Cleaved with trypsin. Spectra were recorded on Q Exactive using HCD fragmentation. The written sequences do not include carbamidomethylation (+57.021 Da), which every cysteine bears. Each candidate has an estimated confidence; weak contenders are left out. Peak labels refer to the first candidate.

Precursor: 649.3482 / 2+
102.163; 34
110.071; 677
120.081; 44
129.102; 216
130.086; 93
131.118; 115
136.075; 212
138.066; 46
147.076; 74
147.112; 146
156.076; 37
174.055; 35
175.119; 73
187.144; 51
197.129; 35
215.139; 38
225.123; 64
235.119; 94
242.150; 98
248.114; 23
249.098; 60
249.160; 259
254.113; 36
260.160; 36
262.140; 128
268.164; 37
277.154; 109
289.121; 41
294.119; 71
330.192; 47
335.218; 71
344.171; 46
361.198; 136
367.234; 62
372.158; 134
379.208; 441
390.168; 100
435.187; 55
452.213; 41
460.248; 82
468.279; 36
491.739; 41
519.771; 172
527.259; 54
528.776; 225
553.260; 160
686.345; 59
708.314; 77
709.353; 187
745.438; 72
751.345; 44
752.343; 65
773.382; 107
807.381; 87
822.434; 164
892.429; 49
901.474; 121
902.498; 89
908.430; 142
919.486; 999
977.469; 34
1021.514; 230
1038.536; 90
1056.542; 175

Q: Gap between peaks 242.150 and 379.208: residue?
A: Gap of 137.058 observed, consistent with residue mass 137.059 for histidine (H).

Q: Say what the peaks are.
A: 147.11 [y1], 262.14 [y2], 452.21 [y3], 553.26 [y4], 709.35 [y6], 822.43 [y7], 919.49 [y8], 460.25 [y8^2], 1056.54 [y9], 528.78 [y9^2], 242.15 [b2], 379.21 [b3], 745.44 [b7], 129.10 [y1-H2O], 130.09 [y1-NH3], 435.19 [y3-NH3], 901.47 [y8-H2O], 1038.54 [y9-H2O], 519.77 [y9-H2O^2], 225.12 [b2-NH3], 361.20 [b3-H2O], 235.12 [internal HP], 268.16 [internal PLG], 367.23 [internal PLGV], 468.28 [internal PLGVT], 110.07 [immonium H]

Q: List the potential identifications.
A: LQHPLGVTW[+3.9949]DK
Posterior probability: 0.90